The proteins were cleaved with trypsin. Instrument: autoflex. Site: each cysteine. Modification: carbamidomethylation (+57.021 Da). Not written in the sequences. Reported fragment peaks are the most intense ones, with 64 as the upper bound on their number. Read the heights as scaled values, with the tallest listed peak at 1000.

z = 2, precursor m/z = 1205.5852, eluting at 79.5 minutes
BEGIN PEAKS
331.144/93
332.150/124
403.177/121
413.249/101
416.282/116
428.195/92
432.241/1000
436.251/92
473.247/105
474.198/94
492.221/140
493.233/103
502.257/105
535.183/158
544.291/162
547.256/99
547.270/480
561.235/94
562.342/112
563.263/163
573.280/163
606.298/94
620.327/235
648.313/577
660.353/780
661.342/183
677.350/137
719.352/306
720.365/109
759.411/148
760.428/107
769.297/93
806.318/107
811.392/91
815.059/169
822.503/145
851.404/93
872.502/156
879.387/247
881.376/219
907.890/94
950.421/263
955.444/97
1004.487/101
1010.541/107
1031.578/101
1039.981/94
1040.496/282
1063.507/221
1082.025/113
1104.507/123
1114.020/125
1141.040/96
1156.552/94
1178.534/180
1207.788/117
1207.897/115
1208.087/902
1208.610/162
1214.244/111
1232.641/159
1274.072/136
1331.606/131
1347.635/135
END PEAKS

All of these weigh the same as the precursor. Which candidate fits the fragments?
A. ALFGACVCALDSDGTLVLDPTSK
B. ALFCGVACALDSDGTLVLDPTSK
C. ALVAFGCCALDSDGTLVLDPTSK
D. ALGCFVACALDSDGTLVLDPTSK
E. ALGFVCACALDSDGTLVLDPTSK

Candidate B: ALFCGVACALDSDGTLVLDPTSK.

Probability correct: 0.99
Marked peaks: 331.14 [int VAC]; 432.24 [y4]; 492.22 [b4]; 547.27 [y5]; 648.31 [b6]; 660.35 [y6]; 719.35 [b7]; 759.41 [y7]; 872.50 [y8]; 879.39 [b8]; 950.42 [b9]; 1039.98 [y20^2]; 1063.51 [b10]; 1104.51 [y21-18^2]; 1178.53 [b11]; 1232.64 [y12]